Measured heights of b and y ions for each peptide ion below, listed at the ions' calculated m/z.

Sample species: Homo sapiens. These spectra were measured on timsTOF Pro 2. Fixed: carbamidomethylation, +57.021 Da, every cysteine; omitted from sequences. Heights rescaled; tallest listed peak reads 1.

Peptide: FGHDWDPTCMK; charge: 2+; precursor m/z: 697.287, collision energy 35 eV
mz:342.156; int:0.461; assignment:b3
mz:438.184; int:0.611; assignment:y3
mz:457.183; int:0.656; assignment:b4
mz:539.232; int:0.556; assignment:y4
mz:636.284; int:0.605; assignment:y5
mz:643.262; int:0.294; assignment:b5
mz:751.311; int:0.500; assignment:y6
mz:758.289; int:0.511; assignment:b6
mz:937.391; int:0.956; assignment:y7
mz:1052.418; int:1.000; assignment:y8
mz:1116.420; int:0.361; assignment:b9
mz:1246.498; int:0.350; assignment:y10

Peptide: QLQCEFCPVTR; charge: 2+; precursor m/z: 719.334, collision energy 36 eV
mz:472.288; int:1.000; assignment:y4
mz:632.318; int:0.438; assignment:y5
mz:779.387; int:0.261; assignment:y6
mz:806.350; int:0.146; assignment:b6
mz:908.429; int:0.300; assignment:y7
mz:1068.460; int:0.273; assignment:y8
mz:1196.519; int:0.138; assignment:y9

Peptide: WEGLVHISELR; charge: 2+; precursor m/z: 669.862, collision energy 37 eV
mz:288.203; int:0.635; assignment:y2
mz:316.129; int:0.485; assignment:b2
mz:373.151; int:0.265; assignment:b3
mz:417.246; int:0.355; assignment:y3
mz:486.235; int:0.435; assignment:b4
mz:504.278; int:0.415; assignment:y4
mz:585.303; int:0.615; assignment:b5
mz:617.362; int:0.420; assignment:y5
mz:722.362; int:0.455; assignment:b6
mz:754.421; int:0.495; assignment:y6
mz:835.446; int:0.490; assignment:b7
mz:853.489; int:1.000; assignment:y7
mz:922.478; int:0.340; assignment:b8
mz:966.573; int:0.115; assignment:y8
mz:1023.595; int:0.420; assignment:y9
mz:1152.637; int:0.180; assignment:y10

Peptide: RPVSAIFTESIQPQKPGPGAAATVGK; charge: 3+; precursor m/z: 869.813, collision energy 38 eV
mz:204.134; int:0.875; assignment:y2
mz:475.287; int:0.432; assignment:y5
mz:527.306; int:1.000; assignment:y12++
mz:771.451; int:0.990; assignment:b7
mz:872.499; int:0.251; assignment:b8
mz:918.994; int:0.488; assignment:y19++
mz:925.510; int:0.231; assignment:y11
mz:1001.541; int:0.312; assignment:b9
mz:1053.605; int:0.402; assignment:y12
mz:1067.076; int:0.568; assignment:b21++
mz:1153.119; int:0.332; assignment:b23++
mz:1201.658; int:0.342; assignment:b11
mz:1278.716; int:0.221; assignment:y14
mz:1329.716; int:0.482; assignment:b12